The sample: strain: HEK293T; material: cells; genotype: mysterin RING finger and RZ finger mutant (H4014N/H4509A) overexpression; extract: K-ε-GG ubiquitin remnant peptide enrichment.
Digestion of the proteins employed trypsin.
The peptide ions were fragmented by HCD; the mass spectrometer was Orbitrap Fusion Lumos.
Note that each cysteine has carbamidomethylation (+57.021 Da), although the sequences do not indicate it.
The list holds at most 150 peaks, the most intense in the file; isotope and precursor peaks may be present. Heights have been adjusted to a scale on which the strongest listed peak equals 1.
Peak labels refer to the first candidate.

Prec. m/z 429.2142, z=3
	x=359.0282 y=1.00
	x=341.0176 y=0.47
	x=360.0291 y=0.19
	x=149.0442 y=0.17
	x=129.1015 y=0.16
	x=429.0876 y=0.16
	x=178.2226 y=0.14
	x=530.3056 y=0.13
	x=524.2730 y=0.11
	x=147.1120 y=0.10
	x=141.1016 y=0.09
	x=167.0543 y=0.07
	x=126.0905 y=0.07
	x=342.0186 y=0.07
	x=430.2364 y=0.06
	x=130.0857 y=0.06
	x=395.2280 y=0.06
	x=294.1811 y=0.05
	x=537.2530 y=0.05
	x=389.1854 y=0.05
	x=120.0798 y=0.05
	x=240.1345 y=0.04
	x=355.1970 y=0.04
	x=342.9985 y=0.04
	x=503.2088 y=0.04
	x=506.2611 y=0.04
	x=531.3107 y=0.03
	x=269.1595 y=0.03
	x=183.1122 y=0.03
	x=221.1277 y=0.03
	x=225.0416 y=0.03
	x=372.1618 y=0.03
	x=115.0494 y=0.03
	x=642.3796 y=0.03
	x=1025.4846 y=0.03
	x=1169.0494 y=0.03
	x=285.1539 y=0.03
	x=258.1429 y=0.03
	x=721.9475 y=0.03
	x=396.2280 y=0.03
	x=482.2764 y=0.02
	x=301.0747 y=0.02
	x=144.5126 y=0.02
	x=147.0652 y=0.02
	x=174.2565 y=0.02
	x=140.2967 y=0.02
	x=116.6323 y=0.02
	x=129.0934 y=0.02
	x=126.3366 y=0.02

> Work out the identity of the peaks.
- imm F, 120.0798
- y1-H2O, 129.1015
- y1-NH3, 130.0857
- y1, 147.1120
- b2-H2O, 240.1345
- b2, 258.1429
- y2, 294.1811
- b3-NH3, 372.1618
- b3, 389.1854
- y3, 395.2280
- y3 isotope, 396.2280
- y4-H2O, 506.2611
- y4, 524.2730

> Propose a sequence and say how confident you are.
1. KEMMK[+114.0429]ETFK: 0.99

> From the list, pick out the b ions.
b2 and b3.

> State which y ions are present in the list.
y1, y2, y3 and y4.

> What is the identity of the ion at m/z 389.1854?
The peak at m/z 389.1854 is the ion b3, which here means the first 3 residues (KEM), charge 1+.

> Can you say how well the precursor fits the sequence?
+0.1 ppm, based on a calculated m/z of 429.2142.